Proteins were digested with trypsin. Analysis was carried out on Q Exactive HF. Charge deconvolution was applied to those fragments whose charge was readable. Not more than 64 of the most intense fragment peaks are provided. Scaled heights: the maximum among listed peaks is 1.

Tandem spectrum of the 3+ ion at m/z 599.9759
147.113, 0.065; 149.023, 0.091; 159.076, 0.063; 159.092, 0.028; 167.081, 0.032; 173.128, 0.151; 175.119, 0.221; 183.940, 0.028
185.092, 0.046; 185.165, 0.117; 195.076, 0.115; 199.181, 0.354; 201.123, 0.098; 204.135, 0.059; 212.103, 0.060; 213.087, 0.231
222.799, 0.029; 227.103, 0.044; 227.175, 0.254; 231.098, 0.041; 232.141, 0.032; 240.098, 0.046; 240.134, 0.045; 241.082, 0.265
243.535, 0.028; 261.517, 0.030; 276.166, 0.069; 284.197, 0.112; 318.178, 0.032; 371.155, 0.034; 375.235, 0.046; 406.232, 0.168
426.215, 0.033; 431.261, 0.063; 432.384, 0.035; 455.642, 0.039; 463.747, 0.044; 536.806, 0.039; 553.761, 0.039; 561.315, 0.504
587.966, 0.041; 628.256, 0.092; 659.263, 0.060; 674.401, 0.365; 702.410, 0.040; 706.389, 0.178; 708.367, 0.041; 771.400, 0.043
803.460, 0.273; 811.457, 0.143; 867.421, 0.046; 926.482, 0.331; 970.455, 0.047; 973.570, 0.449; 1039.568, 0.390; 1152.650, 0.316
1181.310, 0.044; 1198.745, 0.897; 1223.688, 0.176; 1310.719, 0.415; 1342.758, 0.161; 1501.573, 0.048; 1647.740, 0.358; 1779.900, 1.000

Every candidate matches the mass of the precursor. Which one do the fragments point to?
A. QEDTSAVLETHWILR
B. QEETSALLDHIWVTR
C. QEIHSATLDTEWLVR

Pick B, QEETSALLDHIWVTR. Matched b and y ions stand at 1 for A, 14 for B and 1 for C.

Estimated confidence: secure
Labelled peaks: 159.092 [imm W], 175.119 [y1], 240.098 [b2-H2O], 241.082 [b2-NH3], 276.166 [y2], 375.235 [y3], 406.232 [y6++], 463.747 [y7++], 553.761 [b10-H2O++], 561.315 [y4], 628.256 [b6-H2O], 674.401 [y5], 706.389 [y12++], 811.457 [y6], 926.482 [y7], 1039.568 [y8], 1152.650 [y9], 1223.688 [y10], 1310.719 [y11]